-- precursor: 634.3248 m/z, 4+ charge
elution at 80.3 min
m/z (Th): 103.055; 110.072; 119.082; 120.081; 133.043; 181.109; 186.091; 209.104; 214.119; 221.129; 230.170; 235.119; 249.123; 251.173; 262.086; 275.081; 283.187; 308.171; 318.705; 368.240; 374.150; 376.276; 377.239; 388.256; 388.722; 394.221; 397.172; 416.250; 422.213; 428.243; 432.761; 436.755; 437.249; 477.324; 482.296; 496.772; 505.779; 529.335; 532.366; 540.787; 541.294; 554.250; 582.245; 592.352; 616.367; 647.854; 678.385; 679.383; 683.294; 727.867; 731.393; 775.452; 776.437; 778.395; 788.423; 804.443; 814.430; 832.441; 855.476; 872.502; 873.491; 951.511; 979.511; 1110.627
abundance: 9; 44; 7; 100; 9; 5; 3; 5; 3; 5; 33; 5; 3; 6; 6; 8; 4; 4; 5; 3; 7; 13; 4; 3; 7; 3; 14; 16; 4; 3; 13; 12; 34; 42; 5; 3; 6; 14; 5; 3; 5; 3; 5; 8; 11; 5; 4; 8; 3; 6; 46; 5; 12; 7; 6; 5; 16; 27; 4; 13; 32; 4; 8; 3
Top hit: (tmt)-WLSDTFTC(cam)NVAHPPSN(deam)TK(tmt)
Confidence: near certain, 99%
Close rivals: none
Modifications: a TMT 6/10/11-plex tag on the N-terminus, carbamidomethylation on C8, deamidation on N16 and a TMT 6/10/11-plex tag on K18; Precursor error: +0.9 ppm; Matched intensity: 83%; Cleavages seen: 17 of 17; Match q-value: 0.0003; Order taken from the database: none
Annotated peaks: Imm-H 110.072 | Imm-F 120.081 | Imm-C(cam) 133.043 | internal AH-CO 181.109 | internal AH 209.104 | internal NV 214.119 | internal TF-CO 221.129 | cleaved tag 230.170 | internal HP 235.119 | internal TF 249.123 | internal TC(cam) 262.086 | internal C(cam)N 275.081 | internal VAH 308.171 | internal C(cam)NV 374.150 | y1 376.276 | a1 388.256 | y5²⁺ 388.722 | y9³⁺ 394.221 | internal PPSN(deam) 397.172 | b1 416.250 | internal NVAH 422.213 | y6-H2O²⁺ 428.243 | y6²⁺ 437.249 | y2 477.324 | y7-H2O²⁺ 496.772 | y7²⁺ 505.779 | b2 529.335 | y8²⁺ 541.294 | y3 592.352 | b3 616.367 | y10²⁺ 647.854 | y4 679.383 | y11²⁺ 727.867 | b4 731.393 | y5 776.437 | y12²⁺ 778.395 | a5 804.443 | b5-H2O 814.430 | b5 832.441 | y6-H2O 855.476 | y6 873.491 | a6 951.511 | b6 979.511

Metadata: Sample from Felis catus. Sample conditions: material: serum. Digestion of the proteins employed trypsin. Spectra from Q Exactive.